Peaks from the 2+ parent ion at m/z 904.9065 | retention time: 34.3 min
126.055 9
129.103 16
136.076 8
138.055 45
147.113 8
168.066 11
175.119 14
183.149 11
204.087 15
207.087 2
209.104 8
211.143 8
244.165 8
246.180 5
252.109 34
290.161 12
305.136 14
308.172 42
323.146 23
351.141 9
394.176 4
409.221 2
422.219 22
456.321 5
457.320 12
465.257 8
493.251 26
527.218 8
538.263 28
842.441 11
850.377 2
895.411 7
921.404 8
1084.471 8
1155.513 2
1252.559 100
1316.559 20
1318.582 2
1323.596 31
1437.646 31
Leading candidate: VAHNAPAYAM(ox)NDEFSR [strong, 90%]
Mods: oxidation on M10
Elemental formula: C77H113N23O26S
Precursor error: +2.0 ppm
Bond coverage: 6 of 15
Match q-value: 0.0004
What each peak is: 136.076: immonium Y | 175.119: y(1) | 290.161: b(3)-H2O | 308.172: b(3) | 323.146: internal AHN | 409.221: y(3) | 422.219: b(4) | 465.257: a(5) | 493.251: b(5) | 538.263: y(4) | 921.404: y(8)-CH4SO | 1084.471: y(9)-CH4SO | 1155.513: y(10)-CH4SO | 1252.559: y(11)-CH4SO | 1316.559: y(11) | 1323.596: y(12)-CH4SO | 1437.646: y(13)-CH4SO

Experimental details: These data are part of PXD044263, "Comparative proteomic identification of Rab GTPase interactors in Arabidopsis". Organism: Arabidopsis thaliana. Digestion enzyme: trypsin. Analysis was carried out on Q Exactive.